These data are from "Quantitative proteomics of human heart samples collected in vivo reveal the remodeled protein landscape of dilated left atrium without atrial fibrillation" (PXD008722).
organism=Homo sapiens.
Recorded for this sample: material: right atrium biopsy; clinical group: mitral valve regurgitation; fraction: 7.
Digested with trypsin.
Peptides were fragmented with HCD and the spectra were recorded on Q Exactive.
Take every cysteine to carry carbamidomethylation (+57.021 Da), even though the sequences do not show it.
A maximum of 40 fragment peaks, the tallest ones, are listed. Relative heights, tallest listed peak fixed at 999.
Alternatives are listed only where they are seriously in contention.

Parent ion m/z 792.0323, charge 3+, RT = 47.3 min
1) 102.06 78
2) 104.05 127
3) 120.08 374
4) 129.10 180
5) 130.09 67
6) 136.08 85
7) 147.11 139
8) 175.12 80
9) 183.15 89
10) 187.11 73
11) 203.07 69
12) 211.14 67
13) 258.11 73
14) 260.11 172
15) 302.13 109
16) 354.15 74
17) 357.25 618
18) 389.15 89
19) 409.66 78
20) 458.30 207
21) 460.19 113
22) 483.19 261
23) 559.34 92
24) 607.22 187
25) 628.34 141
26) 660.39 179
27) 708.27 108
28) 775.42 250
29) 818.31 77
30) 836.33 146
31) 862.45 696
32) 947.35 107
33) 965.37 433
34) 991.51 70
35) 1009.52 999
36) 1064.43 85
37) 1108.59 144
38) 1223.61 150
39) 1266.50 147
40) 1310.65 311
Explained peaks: y1 +K = 147.11 | y3 +PI = 357.25 | y4 +T = 458.30 | y5 +T = 559.34 | y6 +T = 660.39 | y7 +D = 775.42 | y8 +S = 862.45 | y9 +F = 1009.52 | y10 +V = 1108.59 | y11 +D = 1223.61 | y12 +S = 1310.65 | b2 +MQ = 260.11 | b3 +E = 389.15 | b4 +A = 460.19 | b5 +M[Oxidation] = 607.22 | b6 +T = 708.27 | b7 +Q = 836.33 | b8 +E = 965.37 | b9 +V = 1064.43 | b11 +SD = 1266.50 | y1-H2O = 129.10 | y1-NH3 = 130.09 | y9-H2O = 991.51 | b7-H2O = 818.31 | b8-H2O = 947.35 | internal PI-CO = 183.15 | internal VS = 187.11 | internal SD = 203.07 | internal PI = 211.14 | internal QE = 258.11 | internal VSD = 302.13 | immonium E = 102.06 | immonium M = 104.05 | immonium F = 120.08
ID: MQEAM[Oxidation]TQEVSDVFSDTTTPIK
Confidence: 99%
Molecular formula: C99H160N24O39S2 | Theoretical neutral mass: 2373.0716 Da | Mass error: +1.5 ppm | Explained intensity: 90% | Backbone bonds with an ion: 18 of 20 | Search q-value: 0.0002 | Species: Homo sapiens | Order taken from the database: M1-Q2, P19-I20